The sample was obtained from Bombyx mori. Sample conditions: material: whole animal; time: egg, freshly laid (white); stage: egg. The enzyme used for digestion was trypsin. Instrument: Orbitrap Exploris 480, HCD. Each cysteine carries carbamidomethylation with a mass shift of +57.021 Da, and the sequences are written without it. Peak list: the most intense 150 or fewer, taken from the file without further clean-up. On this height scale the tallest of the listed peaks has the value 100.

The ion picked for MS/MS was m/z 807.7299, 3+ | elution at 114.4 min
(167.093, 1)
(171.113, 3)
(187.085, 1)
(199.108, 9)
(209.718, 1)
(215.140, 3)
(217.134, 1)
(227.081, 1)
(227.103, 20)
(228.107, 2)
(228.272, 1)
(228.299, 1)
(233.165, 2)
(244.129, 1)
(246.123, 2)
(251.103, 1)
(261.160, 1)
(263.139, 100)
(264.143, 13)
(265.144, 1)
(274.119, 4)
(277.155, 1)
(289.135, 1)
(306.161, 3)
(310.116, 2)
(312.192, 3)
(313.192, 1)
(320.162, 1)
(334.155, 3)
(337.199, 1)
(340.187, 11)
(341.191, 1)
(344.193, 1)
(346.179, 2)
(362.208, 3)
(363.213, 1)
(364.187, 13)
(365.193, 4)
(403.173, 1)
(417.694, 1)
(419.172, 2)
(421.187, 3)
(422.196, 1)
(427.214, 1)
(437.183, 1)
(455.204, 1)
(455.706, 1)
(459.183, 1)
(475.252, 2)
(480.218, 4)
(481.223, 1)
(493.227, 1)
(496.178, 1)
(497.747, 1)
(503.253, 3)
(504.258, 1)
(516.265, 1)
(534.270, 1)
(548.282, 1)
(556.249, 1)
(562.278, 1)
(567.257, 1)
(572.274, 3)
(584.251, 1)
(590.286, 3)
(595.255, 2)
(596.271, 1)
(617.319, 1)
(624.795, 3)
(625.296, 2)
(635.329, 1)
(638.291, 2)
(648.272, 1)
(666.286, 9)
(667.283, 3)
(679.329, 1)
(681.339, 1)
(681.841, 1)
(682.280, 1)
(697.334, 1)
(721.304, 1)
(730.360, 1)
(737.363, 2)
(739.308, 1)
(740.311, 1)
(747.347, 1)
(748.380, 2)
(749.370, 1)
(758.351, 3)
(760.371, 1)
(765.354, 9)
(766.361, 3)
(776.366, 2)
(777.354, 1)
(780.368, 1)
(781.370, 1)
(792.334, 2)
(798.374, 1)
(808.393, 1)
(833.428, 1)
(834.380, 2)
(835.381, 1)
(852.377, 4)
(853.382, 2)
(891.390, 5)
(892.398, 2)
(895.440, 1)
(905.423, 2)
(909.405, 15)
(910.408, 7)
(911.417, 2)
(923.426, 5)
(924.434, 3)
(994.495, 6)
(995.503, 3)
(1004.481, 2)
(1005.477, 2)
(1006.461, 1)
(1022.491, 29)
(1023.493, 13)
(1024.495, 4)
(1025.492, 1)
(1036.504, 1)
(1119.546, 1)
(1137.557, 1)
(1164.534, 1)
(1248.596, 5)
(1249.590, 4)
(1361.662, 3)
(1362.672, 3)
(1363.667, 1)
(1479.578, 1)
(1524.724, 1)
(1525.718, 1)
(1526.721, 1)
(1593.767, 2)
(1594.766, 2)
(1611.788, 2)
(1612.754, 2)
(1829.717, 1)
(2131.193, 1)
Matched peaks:
263.139 → y2 +PF
364.187 → y3 +T
171.113 → b2 +AV
480.218 → b5 +GHD
666.286 → b7 +GE
765.354 → b8 +V
852.377 → b9 +S
909.405 → b10 +G
455.204 → b10²⁺
1022.491 → b11 +L
1119.546 → b12 +P
1248.596 → b13 +E
624.795 → b13²⁺
1361.662 → b14 +I
681.339 → b14²⁺
1524.724 → b15 +Y
346.179 → y3-H2O
648.272 → b7-H2O
747.347 → b8-H2O
834.380 → b9-H2O
417.694 → b9-H2O²⁺
891.390 → b10-H2O
1004.481 → b11-H2O
1593.767 → b16-H2O
638.291 → a7
737.363 → a8
994.495 → a11
199.108 → internal TP
215.140 → internal IT
227.103 → internal PE
233.165 → internal FI-CO
244.129 → internal VSG
246.123 → internal SW-CO
251.103 → internal YS
261.160 → internal FI
274.119 → internal SW
277.155 → internal IY
306.161 → internal WF-CO
310.116 → internal GHD
312.192 → internal ITP
334.155 → internal WF
340.187 → internal LPE
362.208 → internal FIT
403.173 → internal SWF-H2O
419.172 → internal YSW-H2O
421.187 → internal SWF
437.183 → internal YSW
493.227 → internal EIYS
503.253 → internal PEIY
534.270 → internal SWFI
584.251 → internal YSWF
590.286 → internal PEIYS
776.366 → internal PEIYSW
228.107 → internal PE isotope
264.143 → y2 isotope
265.144 → y2 2nd isotope
313.192 → internal ITP isotope
341.191 → internal LPE isotope
363.213 → internal FIT isotope
365.193 → y3 isotope
455.706 → b10²⁺ isotope
481.223 → b5 isotope
504.258 → internal PEIY isotope
625.296 → b13²⁺ isotope
667.283 → b7 isotope
681.841 → b14²⁺ isotope
766.361 → b8 isotope
835.381 → b9-H2O isotope
853.382 → b9 isotope
892.398 → b10-H2O isotope
910.408 → b10 isotope
911.417 → b10 2nd isotope
995.503 → a11 isotope
1005.477 → b11-H2O isotope
1023.493 → b11 isotope
1024.495 → b11 2nd isotope
1025.492 → b11 3rd isotope
1249.590 → b13 isotope
1362.672 → b14 isotope
1363.667 → b14 2nd isotope
1525.718 → b15 isotope
1526.721 → b15 2nd isotope
1594.766 → b16-H2O isotope
Top hit: AVGHDGEVSGLPEIYSWFITPF
Assignment confidence: near certain, 99%
Chemical formula: C115H161N25O33
Theoretical neutral mass: 2420.1689 Da
Precursor mass error: -0.4 ppm
Intensity explained: 84%
Bond coverage: 13 of 21
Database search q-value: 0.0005
Stretches of unproven order: A1-V2, G3-D5, G6-E7, S16-I19, P21-F22